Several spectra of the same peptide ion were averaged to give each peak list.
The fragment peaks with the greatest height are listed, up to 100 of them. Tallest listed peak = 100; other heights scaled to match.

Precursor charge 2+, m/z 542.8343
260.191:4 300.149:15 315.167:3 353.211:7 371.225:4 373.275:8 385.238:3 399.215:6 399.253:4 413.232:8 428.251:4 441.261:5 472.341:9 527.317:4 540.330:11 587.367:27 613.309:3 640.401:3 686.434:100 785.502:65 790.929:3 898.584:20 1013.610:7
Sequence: ADLVVDVLIK
Estimated confidence: almost certain, 99%
Modified residues: none; Monoisotopic mass: 1083.6540 Da; Intensity explained: 87%; Bond coverage: 8 of 9
Annotation: 686.434 = y6; 785.502 = y7; 587.367 = y5; 898.584 = y8; 300.149 = b3; 472.341 = y4; 413.232 = int VVDV; 373.275 = y3; 1013.610 = y9; 399.215 = b4; 441.261 = int DVLI; 371.225 = a4; 260.191 = y2; 613.309 = b6

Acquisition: In terms of species, the sample is from Zea mays. MS2 fragmentation method: CID.